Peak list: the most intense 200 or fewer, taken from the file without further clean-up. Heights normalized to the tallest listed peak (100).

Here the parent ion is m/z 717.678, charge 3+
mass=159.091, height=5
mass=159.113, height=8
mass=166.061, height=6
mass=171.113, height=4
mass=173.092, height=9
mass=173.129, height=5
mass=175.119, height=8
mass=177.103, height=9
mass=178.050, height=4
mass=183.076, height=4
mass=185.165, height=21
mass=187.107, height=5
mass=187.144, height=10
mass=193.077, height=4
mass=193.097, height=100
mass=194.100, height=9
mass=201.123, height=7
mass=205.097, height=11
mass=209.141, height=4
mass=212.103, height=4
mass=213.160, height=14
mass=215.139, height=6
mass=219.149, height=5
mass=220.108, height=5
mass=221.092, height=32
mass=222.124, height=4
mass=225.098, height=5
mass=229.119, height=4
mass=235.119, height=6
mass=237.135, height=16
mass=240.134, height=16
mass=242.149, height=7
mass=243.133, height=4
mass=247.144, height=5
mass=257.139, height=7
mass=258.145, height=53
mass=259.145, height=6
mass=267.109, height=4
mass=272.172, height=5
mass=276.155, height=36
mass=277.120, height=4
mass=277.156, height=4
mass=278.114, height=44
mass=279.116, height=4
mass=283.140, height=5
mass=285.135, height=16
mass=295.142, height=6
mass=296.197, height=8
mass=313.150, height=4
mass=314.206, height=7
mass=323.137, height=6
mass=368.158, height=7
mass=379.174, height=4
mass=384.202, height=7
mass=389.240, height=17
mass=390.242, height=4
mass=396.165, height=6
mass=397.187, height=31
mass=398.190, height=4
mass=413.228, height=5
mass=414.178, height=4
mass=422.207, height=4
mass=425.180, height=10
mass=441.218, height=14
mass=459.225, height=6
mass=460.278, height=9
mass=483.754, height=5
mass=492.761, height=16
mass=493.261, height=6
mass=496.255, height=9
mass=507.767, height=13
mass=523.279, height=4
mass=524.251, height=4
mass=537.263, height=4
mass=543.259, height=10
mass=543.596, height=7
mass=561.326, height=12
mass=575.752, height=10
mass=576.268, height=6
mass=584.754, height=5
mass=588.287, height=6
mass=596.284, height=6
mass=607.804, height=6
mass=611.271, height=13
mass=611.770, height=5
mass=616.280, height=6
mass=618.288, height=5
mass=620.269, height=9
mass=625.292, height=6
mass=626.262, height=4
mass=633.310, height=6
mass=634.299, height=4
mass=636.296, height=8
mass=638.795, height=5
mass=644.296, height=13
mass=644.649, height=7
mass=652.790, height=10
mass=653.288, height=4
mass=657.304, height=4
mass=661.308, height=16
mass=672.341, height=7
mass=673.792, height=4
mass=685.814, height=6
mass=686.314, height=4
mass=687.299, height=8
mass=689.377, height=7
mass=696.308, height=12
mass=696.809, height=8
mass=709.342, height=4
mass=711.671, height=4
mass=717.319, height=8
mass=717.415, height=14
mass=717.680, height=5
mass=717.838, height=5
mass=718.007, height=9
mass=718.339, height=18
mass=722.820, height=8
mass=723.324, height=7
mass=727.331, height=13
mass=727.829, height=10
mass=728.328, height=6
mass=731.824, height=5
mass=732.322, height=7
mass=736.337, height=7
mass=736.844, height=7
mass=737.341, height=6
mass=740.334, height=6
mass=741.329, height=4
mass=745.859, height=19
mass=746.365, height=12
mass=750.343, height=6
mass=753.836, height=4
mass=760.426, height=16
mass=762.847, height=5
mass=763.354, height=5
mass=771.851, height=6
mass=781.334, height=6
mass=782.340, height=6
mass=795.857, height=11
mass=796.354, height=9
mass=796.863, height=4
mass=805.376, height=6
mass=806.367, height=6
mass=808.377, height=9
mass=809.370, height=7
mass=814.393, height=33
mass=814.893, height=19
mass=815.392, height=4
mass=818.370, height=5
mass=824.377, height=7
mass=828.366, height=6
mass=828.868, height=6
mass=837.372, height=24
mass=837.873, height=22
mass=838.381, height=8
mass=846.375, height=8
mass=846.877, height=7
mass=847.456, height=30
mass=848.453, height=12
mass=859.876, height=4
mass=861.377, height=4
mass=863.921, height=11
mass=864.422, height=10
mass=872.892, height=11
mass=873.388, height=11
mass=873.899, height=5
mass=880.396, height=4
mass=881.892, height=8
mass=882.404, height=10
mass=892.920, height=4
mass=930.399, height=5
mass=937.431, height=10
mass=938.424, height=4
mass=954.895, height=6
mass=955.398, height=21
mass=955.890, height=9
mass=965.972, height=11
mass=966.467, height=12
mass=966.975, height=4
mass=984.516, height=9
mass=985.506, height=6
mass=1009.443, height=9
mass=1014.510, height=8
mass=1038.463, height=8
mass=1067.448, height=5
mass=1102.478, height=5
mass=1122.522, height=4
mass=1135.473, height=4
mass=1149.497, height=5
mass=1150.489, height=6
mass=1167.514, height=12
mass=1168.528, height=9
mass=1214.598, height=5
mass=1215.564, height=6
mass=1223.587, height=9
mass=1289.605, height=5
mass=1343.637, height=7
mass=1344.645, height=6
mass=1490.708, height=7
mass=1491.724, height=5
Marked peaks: 173.09 = internal-TA | 177.10 = internal-GF-CO | 193.10 = a2 | 194.10 = a2 M+1 | 205.10 = internal-GF | 209.14 = internal-VH-CO | 215.14 = internal-IE-CO | 219.15 = internal-FV-CO | 221.09 = b2 | 225.10 = internal-HS | 237.14 = internal-VH | 243.13 = internal-IE | 247.14 = internal-FV | 257.14 = internal-HF-CO | 258.15 = y2-H2O | 267.11 = internal-EH | 276.16 = y2 | 277.12 = internal-FE | 277.16 = y2 M+1 | 278.11 = b3 | 279.12 = b3 M+1 | 285.14 = internal-HF | 368.16 = internal-YGF | 384.20 = internal-FVH | 389.24 = y3 | 390.24 = y3 M+1 | 396.17 = internal-HFE-H2O | 397.19 = a4 | 398.19 = a4 M+1 | 414.18 = internal-HFE | 425.18 = b4 | 460.28 = y4 | 483.75 = y9-H2O++ | 492.76 = y9++ | 493.26 = y9++ M+1 | 496.26 = a5 | 524.25 = b5 | 561.33 = y5 | 607.80 = y11++ | 633.31 = a6 | 652.79 = b11++ | 653.29 = b11++ M+1 | 661.31 = b6 | 687.30 = b12-H2O++ | 689.38 = y6 | 696.31 = b12++ | 696.81 = b12++ M+1 | 711.67 = p-H2O+++ | 717.68 = p+++ | 722.82 = b13-H2O++ | 723.32 = b13-H2O++ M+1 | 731.82 = b13++ | 732.32 = b13++ M+1 | 736.84 = y13-H2O++ | 737.34 = y13-H2O++ M+1 | 745.86 = y13++ | 746.37 = y13++ M+1 | 760.43 = y7 | 795.86 = b14++ | 796.35 = b14++ M+1 | 796.86 = b14++ M+2 | 805.38 = y14-H2O++ | 808.38 = b7 | 814.39 = y14++ | 814.89 = y14++ M+1 | 815.39 = y14++ M+2 | 837.37 = b15-H2O++ | 837.87 = b15-H2O++ M+1 | 838.38 = b15-H2O++ M+2 | 846.38 = b15++ | 846.88 = b15++ M+1 | 847.46 = y8 | 848.45 = y8 M+1 | 863.92 = y15++ | 864.42 = y15++ M+1 | 872.89 = b16-H2O++ | 873.39 = b16-H2O++ M+1 | 881.89 = b16++ | 937.43 = b8 | 965.97 = y17++ | 966.47 = y17++ M+1 | 966.98 = y17++ M+2 | 984.52 = y9 | 1038.46 = b9 | 1149.50 = b10-H2O | 1167.51 = b10 | 1168.53 = b10 M+1 | 1214.60 = y11 | 1343.64 = y12 | 1344.65 = y12 M+1 | 1490.71 = y13 | 1491.72 = y13 M+1
Best match: GYGFVHFETEHSAQTAIEK
Assignment confidence: very strong
Modified residues: none
Chemical formula: C97H139N25O31
Calculated monoisotopic mass: 2150.0069 Da
Bond coverage: 16 of 18
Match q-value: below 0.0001
Protein: Polyadenylate-binding protein (pab-2, Q19579)
Residues: 186-204
Species: Caenorhabditis elegans
Measured neutral mass: 2150.012 Da

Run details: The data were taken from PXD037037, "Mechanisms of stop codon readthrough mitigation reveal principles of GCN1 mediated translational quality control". Organisms in this study: Caenorhabditis elegans and Homo sapiens. Peptides were generated by digestion with trypsin. Fragmentation was carried out by HCD, with Q Exactive HF as the instrument.